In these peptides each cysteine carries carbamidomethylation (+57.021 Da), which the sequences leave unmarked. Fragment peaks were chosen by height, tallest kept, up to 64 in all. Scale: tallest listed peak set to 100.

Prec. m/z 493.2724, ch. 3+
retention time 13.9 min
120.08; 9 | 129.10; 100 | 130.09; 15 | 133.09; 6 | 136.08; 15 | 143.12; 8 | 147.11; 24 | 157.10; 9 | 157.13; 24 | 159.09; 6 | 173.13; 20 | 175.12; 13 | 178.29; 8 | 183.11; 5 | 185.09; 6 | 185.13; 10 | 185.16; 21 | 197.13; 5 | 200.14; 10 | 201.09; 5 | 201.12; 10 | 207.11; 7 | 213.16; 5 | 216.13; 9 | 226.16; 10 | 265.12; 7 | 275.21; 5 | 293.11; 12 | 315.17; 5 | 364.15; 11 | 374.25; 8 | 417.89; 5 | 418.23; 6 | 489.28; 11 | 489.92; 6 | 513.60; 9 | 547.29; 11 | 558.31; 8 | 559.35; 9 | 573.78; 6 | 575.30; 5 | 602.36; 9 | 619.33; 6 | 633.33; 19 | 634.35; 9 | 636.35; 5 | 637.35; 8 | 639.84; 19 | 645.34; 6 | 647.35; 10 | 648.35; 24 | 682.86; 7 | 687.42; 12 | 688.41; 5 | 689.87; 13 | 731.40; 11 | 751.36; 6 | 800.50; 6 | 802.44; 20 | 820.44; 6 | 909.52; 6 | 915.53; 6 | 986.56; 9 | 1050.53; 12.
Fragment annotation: 136.08 is imm(Y); 175.12 is y1; 183.11 is b2-NH3; 200.14 is b2; 315.17 is internal DKA; 364.15 is internal YEA; 374.25 is y3; 489.28 is y4; 558.31 is y10(2+); 602.36 is y5; 639.84 is y11(2+); 731.40 is y6; 802.44 is y7; 915.53 is y8; 986.56 is y9
Putative peptide: AKYEALAELDKAR (confidence 0.99)
Mods: none
Formula: C65H108N18O21
Precursor error: +1.2 ppm
Matched intensity: 22%
Bonds covered: 10 of 12
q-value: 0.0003

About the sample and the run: Origin (species): Mus musculus. Recorded for this sample: material: chromatoid body from testis; genotype: control (Smg6 floxed, Ngn3-Cre negative); extract: DDX4 immunoprecipitation (chromatoid body isolation). The enzyme used for digestion was trypsin. How were the spectra acquired? On LTQ Orbitrap Elite, using HCD.